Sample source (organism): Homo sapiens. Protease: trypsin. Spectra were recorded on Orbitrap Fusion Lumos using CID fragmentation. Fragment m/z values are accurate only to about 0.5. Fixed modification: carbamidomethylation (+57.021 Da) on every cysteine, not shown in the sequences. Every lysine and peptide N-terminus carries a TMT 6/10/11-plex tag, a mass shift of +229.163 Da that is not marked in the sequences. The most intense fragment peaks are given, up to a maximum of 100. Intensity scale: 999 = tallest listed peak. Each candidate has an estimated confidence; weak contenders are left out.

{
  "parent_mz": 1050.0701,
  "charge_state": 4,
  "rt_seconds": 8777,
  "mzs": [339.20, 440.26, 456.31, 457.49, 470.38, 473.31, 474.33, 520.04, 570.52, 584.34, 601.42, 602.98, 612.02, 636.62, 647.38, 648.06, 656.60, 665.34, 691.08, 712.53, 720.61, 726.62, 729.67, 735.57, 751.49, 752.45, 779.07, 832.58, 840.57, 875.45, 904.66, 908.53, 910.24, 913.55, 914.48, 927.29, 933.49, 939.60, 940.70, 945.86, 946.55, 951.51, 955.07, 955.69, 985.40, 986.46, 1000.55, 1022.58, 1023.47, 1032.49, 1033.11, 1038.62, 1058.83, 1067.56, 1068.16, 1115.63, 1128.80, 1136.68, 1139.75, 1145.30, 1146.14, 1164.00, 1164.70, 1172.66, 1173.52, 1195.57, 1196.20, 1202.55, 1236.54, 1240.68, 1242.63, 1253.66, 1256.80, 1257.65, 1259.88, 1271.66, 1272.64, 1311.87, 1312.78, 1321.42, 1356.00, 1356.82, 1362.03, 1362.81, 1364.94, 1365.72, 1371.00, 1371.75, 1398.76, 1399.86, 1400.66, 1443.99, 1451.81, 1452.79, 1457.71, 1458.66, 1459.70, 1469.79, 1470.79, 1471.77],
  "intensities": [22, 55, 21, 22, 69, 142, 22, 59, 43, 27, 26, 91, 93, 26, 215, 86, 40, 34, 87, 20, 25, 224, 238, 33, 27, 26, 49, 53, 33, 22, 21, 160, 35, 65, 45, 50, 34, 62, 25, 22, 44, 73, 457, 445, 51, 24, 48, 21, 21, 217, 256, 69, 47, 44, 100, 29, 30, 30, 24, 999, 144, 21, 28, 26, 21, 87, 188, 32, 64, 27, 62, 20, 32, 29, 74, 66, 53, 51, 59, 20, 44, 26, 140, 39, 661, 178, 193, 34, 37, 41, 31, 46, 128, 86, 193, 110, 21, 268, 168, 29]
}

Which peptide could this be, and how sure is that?
LIQQQVVTTASAPLQTPGAPNPAQVPASSDSPSQQPK, secure, 99%

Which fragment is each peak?
473.31,y2
474.33,y2 isotope
601.42,y3
712.53,b4
729.67,y4 or y12^2+
840.57,b5
913.55,y6
914.48,y6 isotope
939.60,b6
940.70,b6 isotope
955.07,b16^2+
1000.55,y7
1032.49,y18^2+ or b18^2+
1038.62,b7
1068.16,y19^2+
1115.63,y8
1139.75,b8
1145.30,y21^2+
1195.57,y22^2+
1202.55,y9
1240.68,b9
1271.66,y10-18
1311.87,b10
1362.03,b25-18^2+
1364.94,y25^2+
1371.00,b25^2+
1398.76,b11
1451.81,b12-18
1452.79,b12-18 isotope
1457.71,y12
1458.66,y12 isotope
1469.79,b12
1470.79,b12 isotope

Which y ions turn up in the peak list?
y2, y3, y6, y7, y8, y9, y12, y19, y21, y22 and y25.